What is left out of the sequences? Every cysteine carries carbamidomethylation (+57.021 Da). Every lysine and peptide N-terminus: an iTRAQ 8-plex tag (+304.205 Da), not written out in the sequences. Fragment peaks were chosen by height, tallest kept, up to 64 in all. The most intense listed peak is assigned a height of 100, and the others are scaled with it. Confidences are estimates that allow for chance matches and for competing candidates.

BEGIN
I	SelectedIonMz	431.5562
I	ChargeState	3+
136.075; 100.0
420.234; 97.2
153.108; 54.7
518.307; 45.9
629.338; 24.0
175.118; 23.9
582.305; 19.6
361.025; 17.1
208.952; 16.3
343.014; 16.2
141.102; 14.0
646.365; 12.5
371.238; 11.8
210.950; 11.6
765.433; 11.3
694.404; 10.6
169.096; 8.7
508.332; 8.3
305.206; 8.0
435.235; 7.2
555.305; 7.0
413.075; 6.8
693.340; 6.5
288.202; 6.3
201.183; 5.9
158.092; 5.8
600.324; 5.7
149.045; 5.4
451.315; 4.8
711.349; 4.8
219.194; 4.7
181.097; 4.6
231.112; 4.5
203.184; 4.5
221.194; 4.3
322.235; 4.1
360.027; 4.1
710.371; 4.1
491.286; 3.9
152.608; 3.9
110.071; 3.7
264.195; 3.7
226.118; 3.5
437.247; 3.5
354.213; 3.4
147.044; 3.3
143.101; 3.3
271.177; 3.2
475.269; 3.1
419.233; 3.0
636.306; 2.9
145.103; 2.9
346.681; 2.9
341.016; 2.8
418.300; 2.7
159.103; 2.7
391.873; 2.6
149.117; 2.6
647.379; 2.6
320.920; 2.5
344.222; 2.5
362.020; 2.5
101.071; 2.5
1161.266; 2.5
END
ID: DYQFM[Oxidation]LR, 0.99
PTMs: oxidation on M5 | Bond coverage: 6 of 6 | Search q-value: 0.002 | Species: Phaeodactylum tricornutum | Measured neutral mass: 1291.647 Da
Fragment annotation:
m/z 175.118: y1 +R
m/z 288.202: y2 +L
m/z 435.235: y3 +M[Oxidation]
m/z 582.305: y4 +F
m/z 710.371: y5 +Q
m/z 420.234: b1 +D
m/z 711.349: b3 +YQ
m/z 158.092: y1-NH3
m/z 271.177: y2-NH3
m/z 371.238: y3-CH4SO
m/z 518.307: y4-CH4SO
m/z 646.365: y5-CH4SO
m/z 693.340: b3-H2O
m/z 555.305: a2
m/z 101.071: imm(Q)
m/z 136.075: imm(Y)

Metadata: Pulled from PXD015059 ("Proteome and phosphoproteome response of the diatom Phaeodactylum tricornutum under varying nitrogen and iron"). Taxon: Phaeodactylum tricornutum. Sample details: material: cells. Digestion was done with trypsin. Measured on LTQ Orbitrap Velos.